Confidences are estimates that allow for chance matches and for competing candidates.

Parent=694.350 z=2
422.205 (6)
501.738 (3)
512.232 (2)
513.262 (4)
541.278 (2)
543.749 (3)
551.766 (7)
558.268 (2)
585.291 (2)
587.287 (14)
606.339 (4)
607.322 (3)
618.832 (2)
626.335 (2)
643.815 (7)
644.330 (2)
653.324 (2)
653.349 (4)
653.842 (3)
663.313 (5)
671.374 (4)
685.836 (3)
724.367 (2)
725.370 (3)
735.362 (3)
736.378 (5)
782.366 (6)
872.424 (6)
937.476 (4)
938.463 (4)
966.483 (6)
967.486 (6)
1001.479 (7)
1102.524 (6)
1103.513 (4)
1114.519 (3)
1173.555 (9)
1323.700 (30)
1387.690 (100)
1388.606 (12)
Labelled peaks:
422.205 y3 +M[Oxidation]QK
606.339 y5 +AL
735.362 y6 +E
872.424 y7 +H
1001.479 y8 +E
1102.524 y9 +T
551.766 y9^2
1173.555 y10 +A
587.287 y10^2
643.815 y11^2 +L
653.324 b6
782.366 b7 +E
966.483 b9 +AL
671.374 y6-64
937.476 y8-64
685.836 precursor-17^2
1387.690 precursor
967.486 b9 13C
Rank 1: TLATEHEALM[Oxidation]QK (confidence 99%)
PTMs: oxidation on M10 | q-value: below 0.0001 | Protein's organism: Homo sapiens

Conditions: Taxonomy: Homo sapiens. Recorded for this sample: material: cerebral cortex; clinical group: chronic traumatic encephalopathy; extract: sarkosyl-insoluble fraction. Digestion: trypsin. Spectrometer: timsTOF Pro.